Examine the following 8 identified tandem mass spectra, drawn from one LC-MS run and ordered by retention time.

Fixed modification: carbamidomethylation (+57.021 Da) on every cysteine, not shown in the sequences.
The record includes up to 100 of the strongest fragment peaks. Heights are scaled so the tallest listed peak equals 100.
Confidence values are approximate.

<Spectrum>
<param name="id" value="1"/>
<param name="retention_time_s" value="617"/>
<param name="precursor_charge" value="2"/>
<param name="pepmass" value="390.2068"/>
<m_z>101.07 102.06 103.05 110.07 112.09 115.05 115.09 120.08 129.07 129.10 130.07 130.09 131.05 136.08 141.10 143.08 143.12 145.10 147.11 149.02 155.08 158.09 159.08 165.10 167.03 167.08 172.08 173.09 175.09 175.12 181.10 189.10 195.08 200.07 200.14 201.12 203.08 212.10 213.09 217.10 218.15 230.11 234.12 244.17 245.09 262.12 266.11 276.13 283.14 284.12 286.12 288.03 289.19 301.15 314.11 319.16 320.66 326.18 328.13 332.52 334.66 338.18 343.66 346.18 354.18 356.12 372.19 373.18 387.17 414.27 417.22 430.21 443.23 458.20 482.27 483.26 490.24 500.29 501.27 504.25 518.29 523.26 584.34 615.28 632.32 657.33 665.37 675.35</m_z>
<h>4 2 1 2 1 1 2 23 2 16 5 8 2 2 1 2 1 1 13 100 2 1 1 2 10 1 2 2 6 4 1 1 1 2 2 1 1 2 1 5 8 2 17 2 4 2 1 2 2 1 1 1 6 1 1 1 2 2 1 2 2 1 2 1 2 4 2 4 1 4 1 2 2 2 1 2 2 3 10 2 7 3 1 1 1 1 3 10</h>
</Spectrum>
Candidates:
  NFQTAAK (confidence 85%)
  anything else (confidence 15%)
Assignments: 147.11 -> y1; 218.15 -> y2; 289.19 -> y3; 518.29 -> y5; 665.37 -> y6; 262.12 -> b2; 129.10 -> y1-H2O; 130.09 -> y1-NH3; 200.14 -> y2-H2O; 201.12 -> y2-NH3; 500.29 -> y5-H2O; 501.27 -> y5-NH3; 245.09 -> b2-NH3; 615.28 -> b6-H2O; 234.12 -> a2; 283.14 -> int(QTA-H2O); 301.15 -> int(QTA); 372.19 -> int(QTAA); 101.07 -> immonium Q; 120.08 -> immonium F

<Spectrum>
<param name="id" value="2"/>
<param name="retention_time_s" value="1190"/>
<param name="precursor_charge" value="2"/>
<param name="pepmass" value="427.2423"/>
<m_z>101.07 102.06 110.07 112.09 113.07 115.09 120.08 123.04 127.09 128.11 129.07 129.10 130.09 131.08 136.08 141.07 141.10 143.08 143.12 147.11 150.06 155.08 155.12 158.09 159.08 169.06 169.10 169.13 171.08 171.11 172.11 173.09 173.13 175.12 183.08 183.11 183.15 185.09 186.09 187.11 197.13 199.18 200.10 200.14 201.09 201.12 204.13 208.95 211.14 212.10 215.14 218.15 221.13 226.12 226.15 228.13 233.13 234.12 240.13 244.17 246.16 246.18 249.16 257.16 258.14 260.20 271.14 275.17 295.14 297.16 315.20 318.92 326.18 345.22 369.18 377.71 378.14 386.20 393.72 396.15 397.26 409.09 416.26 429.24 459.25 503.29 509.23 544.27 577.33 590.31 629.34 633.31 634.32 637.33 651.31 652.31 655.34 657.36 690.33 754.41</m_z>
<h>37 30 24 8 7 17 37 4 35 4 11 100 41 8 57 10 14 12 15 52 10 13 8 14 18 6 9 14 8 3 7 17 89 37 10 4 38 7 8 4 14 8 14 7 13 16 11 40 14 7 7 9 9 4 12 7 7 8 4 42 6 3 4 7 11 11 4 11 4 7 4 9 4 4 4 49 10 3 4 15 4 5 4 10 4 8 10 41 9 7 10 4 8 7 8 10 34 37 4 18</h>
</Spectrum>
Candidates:
  VPIDGQPK (confidence 95%)
Assignments: 147.11 -> y1; 244.17 -> y2; 429.24 -> y4; 544.27 -> y5; 657.36 -> y6; 754.41 -> y7; 377.71 -> y7++; 197.13 -> b2; 129.10 -> y1-H2O; 130.09 -> y1-NH3; 226.15 -> y2-H2O; 169.13 -> a2; 101.07 -> immonium Q

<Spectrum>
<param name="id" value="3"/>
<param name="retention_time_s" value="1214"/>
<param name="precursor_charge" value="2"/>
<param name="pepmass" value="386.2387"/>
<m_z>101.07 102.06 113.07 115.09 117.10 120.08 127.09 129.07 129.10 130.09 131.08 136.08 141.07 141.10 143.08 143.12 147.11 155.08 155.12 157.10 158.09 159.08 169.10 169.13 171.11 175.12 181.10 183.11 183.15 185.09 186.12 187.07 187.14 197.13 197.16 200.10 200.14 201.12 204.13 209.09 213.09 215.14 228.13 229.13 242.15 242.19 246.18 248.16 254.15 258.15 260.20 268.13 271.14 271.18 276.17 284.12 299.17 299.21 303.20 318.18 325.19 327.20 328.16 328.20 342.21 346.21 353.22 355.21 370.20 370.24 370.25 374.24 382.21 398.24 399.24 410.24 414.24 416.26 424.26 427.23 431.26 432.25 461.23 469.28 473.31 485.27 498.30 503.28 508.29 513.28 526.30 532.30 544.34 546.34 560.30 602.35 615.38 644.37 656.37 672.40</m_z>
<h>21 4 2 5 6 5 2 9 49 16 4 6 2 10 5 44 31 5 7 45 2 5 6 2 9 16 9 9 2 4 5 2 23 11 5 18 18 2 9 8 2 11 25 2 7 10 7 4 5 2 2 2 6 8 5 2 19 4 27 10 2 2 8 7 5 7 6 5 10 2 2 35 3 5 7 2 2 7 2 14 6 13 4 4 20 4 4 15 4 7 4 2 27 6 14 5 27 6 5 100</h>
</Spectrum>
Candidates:
  VGAAVAGVK (confidence 99%)
Assignments: 147.11 -> y1; 246.18 -> y2; 303.20 -> y3; 374.24 -> y4; 473.31 -> y5; 544.34 -> y6; 615.38 -> y7; 672.40 -> y8; 157.10 -> b2; 228.13 -> b3; 299.17 -> b4; 398.24 -> b5; 469.28 -> b6; 526.30 -> b7; 130.09 -> y1-NH3; 508.29 -> b7-H2O; 129.10 -> a2; 200.14 -> a3; 271.18 -> a4; 498.30 -> a7; 101.07 -> int(GA-CO); 115.09 -> int(AA-CO); 129.07 -> int(GA); 143.08 -> int(AA); 143.12 -> int(AV-CO); 171.11 -> int(AV); 200.10 -> int(GAA); 242.15 -> int(AAV); 327.20 -> int(VAGV)

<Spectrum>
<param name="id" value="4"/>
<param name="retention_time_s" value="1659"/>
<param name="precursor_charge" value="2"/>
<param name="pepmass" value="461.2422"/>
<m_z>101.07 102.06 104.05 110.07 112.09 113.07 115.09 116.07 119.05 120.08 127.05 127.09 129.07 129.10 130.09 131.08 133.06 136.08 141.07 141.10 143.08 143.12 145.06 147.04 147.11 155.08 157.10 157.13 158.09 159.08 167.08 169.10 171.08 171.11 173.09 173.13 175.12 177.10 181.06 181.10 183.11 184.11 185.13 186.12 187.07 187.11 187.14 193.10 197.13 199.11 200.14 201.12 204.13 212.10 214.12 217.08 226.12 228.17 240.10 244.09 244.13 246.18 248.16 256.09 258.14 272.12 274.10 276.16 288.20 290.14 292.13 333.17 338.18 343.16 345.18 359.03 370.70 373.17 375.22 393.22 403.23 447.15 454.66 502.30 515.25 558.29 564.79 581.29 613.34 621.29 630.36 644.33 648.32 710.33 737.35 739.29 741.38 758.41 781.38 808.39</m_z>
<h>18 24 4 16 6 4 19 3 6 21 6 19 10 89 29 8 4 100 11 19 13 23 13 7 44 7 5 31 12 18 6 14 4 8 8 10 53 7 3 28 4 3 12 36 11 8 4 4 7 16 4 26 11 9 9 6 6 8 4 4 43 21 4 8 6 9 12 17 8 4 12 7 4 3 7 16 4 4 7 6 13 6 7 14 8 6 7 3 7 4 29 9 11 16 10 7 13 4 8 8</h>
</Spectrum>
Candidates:
  YQQVLDR (confidence 95%)
Assignments: 175.12 -> y1; 290.14 -> y2; 403.23 -> y3; 502.30 -> y4; 630.36 -> y5; 758.41 -> y6; 292.13 -> b2; 158.09 -> y1-NH3; 613.34 -> y5-NH3; 741.38 -> y6-NH3; 370.70 -> y6-H2O++; 101.07 -> immonium Q; 112.09 -> immonium R-NH3; 136.08 -> immonium Y

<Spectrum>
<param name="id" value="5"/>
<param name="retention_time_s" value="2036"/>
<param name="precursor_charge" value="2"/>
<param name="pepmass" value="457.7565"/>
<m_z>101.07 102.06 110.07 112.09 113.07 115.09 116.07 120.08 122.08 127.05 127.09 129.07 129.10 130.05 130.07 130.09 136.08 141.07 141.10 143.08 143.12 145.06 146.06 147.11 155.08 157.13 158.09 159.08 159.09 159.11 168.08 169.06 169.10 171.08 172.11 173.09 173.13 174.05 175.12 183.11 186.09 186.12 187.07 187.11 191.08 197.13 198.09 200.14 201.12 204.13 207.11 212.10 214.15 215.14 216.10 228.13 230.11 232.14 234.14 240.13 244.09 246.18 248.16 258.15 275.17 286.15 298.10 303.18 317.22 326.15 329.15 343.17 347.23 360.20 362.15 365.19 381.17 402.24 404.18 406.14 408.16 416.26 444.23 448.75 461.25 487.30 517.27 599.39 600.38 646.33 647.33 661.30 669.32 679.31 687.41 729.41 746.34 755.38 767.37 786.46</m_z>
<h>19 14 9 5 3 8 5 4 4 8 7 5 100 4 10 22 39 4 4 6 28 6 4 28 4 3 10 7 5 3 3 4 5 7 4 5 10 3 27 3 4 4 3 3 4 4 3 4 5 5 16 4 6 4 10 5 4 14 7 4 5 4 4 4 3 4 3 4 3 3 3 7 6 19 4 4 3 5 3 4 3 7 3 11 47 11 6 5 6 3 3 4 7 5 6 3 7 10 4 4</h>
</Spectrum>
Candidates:
  QGELALQR (confidence 90%)
Assignments: 175.12 -> y1; 303.18 -> y2; 416.26 -> y3; 487.30 -> y4; 600.38 -> y5; 186.09 -> b2; 286.15 -> y2-NH3; 168.08 -> b2-H2O; 169.06 -> b2-NH3; 298.10 -> b3-NH3; 101.07 -> a1; 158.09 -> a2; 448.75 -> parent-H2O++; 102.06 -> immonium E; 112.09 -> immonium R-NH3

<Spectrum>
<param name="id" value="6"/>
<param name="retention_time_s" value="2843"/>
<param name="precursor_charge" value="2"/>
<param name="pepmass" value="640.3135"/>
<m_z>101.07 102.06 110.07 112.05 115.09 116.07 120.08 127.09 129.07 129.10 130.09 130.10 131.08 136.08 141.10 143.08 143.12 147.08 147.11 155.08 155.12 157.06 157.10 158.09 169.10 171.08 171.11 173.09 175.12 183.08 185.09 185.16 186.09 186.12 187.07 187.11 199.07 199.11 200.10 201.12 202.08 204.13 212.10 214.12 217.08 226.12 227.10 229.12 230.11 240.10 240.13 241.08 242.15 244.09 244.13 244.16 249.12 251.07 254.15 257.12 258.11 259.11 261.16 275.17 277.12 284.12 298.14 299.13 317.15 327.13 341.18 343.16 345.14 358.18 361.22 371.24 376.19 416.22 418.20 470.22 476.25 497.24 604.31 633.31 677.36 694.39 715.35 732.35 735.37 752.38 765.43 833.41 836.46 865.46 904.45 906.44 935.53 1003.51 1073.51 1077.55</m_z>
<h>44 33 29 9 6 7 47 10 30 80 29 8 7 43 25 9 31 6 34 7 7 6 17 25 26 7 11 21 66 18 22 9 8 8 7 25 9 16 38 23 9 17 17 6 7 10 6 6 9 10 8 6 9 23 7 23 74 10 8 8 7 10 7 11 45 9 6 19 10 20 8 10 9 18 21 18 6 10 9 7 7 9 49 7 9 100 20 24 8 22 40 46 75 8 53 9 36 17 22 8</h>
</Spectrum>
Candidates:
  EFVATQGADSVR (confidence 90%)
Assignments: 175.12 -> y1; 361.22 -> y3; 476.25 -> y4; 604.31 -> y6; 732.35 -> y7; 833.41 -> y8; 904.45 -> y9; 1003.51 -> y10; 277.12 -> b2; 376.19 -> b3; 158.09 -> y1-NH3; 259.11 -> b2-H2O; 358.18 -> b3-H2O; 715.35 -> b7-H2O; 102.06 -> a1; 249.12 -> a2; 244.09 -> int(GAD); 257.12 -> int(QGA); 101.07 -> immonium Q; 120.08 -> immonium F

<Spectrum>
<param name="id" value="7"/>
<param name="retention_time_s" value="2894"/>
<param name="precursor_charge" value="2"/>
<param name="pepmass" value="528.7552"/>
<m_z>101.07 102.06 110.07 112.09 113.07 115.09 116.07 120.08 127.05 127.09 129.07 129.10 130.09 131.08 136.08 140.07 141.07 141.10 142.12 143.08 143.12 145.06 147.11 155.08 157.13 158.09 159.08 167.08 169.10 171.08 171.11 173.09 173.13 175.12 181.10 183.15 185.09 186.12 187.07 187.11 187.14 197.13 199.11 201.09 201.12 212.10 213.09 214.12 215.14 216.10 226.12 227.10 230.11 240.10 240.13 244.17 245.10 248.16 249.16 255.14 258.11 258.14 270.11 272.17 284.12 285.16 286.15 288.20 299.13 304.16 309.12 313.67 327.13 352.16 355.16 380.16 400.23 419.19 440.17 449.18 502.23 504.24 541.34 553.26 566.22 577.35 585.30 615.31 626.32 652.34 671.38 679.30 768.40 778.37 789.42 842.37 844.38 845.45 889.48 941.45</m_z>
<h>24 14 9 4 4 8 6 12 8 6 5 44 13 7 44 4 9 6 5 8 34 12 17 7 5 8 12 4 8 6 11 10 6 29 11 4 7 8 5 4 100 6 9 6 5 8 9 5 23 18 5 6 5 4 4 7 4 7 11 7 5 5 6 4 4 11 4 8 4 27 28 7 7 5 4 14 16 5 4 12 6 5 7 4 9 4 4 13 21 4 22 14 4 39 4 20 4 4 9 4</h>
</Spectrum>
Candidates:
  TLYLM[+15.9949]DER (confidence 95%)
Assignments: 175.12 -> y1; 304.16 -> y2; 419.19 -> y3; 566.22 -> y4; 679.30 -> y5; 842.37 -> y6; 215.14 -> b2; 158.09 -> y1-NH3; 286.15 -> y2-H2O; 502.23 -> y4-CH4SO; 615.31 -> y5-CH4SO; 778.37 -> y6-CH4SO; 197.13 -> b2-H2O; 187.14 -> a2; 102.06 -> immonium E; 112.09 -> immonium R-NH3; 136.08 -> immonium Y

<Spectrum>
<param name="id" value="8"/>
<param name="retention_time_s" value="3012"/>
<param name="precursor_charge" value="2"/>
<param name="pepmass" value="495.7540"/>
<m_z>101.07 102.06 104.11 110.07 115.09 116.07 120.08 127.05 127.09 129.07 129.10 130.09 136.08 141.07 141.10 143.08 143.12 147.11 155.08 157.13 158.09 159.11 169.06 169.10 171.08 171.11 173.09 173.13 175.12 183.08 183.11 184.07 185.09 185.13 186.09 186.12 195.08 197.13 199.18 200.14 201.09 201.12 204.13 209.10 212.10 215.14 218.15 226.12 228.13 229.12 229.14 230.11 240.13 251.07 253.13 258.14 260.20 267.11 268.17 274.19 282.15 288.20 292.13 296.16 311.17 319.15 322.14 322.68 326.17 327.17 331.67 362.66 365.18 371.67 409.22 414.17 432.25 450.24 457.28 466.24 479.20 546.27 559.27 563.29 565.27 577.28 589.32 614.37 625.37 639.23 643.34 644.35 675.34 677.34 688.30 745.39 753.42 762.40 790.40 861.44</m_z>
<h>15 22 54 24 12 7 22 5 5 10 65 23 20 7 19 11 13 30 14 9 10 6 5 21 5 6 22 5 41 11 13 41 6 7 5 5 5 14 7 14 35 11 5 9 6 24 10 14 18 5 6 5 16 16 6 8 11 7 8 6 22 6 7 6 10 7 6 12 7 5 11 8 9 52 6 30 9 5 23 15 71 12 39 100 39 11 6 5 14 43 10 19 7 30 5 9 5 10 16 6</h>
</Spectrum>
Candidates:
  EALNPGSFR (confidence 90%)
Assignments: 175.12 -> y1; 409.22 -> y3; 466.24 -> y4; 563.29 -> y5; 282.15 -> y5++; 677.34 -> y6; 201.09 -> b2; 158.09 -> y1-NH3; 546.27 -> y5-NH3; 183.08 -> b2-H2O; 296.16 -> b3-H2O; 102.06 -> a1; 173.09 -> a2; 120.08 -> immonium F
Probable co-eluting peptide: HAQLDPAGAPAPAAAK (3+), giving 147.11 -> y1; 209.10 -> b2; 218.15 -> y2; 457.28 -> y5; 565.27 -> b5; 625.37 -> y7; 753.42 -> y9

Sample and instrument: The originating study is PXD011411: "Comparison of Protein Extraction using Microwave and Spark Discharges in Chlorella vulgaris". The sample derives from Chlorella vulgaris. Sample conditions: material: whole cells; treatment: spark discharge; extract: pellet; time: directly processed. Peptides were produced with trypsin as the protease. The instrument was Q Exactive, and the fragmentation method was HCD.